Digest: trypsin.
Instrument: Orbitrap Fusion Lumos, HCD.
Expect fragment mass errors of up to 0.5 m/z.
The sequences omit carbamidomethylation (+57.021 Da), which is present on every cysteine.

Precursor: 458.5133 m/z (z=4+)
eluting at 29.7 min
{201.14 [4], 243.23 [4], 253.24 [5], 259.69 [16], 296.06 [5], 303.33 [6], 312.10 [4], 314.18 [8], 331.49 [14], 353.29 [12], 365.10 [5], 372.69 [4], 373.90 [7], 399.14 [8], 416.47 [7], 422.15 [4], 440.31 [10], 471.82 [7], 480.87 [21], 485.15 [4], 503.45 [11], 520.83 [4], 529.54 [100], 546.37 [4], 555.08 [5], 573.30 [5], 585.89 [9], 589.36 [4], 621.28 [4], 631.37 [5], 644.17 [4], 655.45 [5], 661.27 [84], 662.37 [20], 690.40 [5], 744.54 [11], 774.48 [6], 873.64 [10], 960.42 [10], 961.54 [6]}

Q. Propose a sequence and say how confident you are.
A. LREFDLPSELKSIGVK [99%]

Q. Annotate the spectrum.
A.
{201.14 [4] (n/a), 243.23 [4] (n/a), 253.24 [5] (b2-NH3), 259.69 [16] (n/a), 296.06 [5] (n/a), 303.33 [6] (y3), 312.10 [4] (n/a), 314.18 [8] (n/a), 331.49 [14] (b5++), 353.29 [12] (y10+++), 365.10 [5] (n/a), 372.69 [4] (n/a), 373.90 [7] (n/a), 399.14 [8] (b3), 416.47 [7] (y4), 422.15 [4] (n/a), 440.31 [10] (n/a), 471.82 [7] (n/a), 480.87 [21] (y9++), 485.15 [4] (n/a), 503.45 [11] (y5), 520.83 [4] (n/a), 529.54 [100] (y10++), 546.37 [4] (b4), 555.08 [5] (n/a), 573.30 [5] (n/a), 585.89 [9] (y11++), 589.36 [4] (n/a), 621.28 [4] (n/a), 631.37 [5] (y6), 644.17 [4] (n/a), 655.45 [5] (n/a), 661.27 [84] (b5), 662.37 [20] (b5 isotope), 690.40 [5] (n/a), 744.54 [11] (y7), 774.48 [6] (b6), 873.64 [10] (y8), 960.42 [10] (y9), 961.54 [6] (y9 isotope)}

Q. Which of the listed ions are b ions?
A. b3, b4, b5 and b6.

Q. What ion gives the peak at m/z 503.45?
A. That's y5 at m/z 503.45, in other words the last 5 residues (SIGVK), charge 1+.